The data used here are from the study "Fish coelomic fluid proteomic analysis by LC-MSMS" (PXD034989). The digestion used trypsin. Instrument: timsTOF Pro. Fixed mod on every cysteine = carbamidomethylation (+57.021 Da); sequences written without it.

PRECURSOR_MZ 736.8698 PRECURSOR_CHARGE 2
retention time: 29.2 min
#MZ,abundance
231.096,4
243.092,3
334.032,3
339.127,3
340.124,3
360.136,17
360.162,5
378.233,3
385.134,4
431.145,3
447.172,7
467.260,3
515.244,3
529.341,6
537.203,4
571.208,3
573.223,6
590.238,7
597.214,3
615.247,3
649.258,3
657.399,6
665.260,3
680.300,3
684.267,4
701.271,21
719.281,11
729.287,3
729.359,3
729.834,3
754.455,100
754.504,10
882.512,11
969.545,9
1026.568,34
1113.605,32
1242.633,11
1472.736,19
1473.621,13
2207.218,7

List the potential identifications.
TEESGSQPQLQIR (0.99)

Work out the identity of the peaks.
- 231.096: b2
- 360.136: b3
- 447.172: b4
- 467.260: int(QPQL)
- 529.341: y4
- 573.223: b6-H2O
- 657.399: y5
- 701.271: b7-H2O
- 719.281: b7
- 754.455: y6
- 882.512: y7
- 969.545: y8
- 1026.568: y9
- 1113.605: y10
- 1242.633: y11
- 1472.736: precursor

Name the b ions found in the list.
b2, b3, b4 and b7.

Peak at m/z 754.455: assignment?
Ion: y6. m/z: 754.455. Corresponds to the last 6 residues (PQLQIR), charge 1+.